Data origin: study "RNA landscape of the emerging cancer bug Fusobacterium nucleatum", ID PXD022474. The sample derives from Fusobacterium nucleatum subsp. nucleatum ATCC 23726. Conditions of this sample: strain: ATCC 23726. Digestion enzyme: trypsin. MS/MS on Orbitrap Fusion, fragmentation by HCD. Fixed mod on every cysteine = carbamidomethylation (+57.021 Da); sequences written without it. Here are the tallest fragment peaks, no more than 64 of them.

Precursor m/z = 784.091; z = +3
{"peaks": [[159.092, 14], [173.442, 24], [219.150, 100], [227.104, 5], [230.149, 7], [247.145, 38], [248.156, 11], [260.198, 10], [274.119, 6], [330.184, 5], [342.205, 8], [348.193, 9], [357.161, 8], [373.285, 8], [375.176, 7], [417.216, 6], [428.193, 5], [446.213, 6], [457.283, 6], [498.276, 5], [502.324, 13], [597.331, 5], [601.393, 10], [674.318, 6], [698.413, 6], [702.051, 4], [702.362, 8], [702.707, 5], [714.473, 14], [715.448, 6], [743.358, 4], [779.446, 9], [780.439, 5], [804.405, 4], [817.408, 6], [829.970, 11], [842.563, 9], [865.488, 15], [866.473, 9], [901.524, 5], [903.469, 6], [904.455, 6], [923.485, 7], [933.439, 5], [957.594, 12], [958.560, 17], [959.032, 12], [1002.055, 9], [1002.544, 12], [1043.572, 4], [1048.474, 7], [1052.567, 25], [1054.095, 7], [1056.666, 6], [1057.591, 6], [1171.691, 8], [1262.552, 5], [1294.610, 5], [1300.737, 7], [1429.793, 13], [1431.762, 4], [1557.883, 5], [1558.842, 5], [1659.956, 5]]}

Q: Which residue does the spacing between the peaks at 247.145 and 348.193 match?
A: Difference 101.048, in line with threonine (T) (residue mass 101.048).

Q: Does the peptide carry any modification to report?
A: The answer is no.

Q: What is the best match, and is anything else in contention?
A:
#1 FVTSWATKEEDVDKLVELIK, high, 99%

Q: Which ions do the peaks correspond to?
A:
W immonium: 159.092
a2: 219.150
internal TK: 230.149
b2: 247.145
y2: 260.198
internal SW: 274.119
b3-H2O: 330.184
internal LVE: 342.205
b3: 348.193
y3: 373.285
b4-H2O: 417.216
y4: 502.324
y5: 601.393
b6-H2O: 674.318
y18^3: 702.051
y6: 714.473
y13^2: 779.446
y14^2: 829.970
y7: 842.563
y15^2: 865.488
b8-H2O: 903.469
b8-NH3: 904.455
y8: 957.594
y17^2: 1002.055
y18-H2O^2: 1043.572
y18^2: 1052.567
y9: 1056.666
y10: 1171.691
b11: 1294.610
y11: 1300.737
y12: 1429.793
y13: 1557.883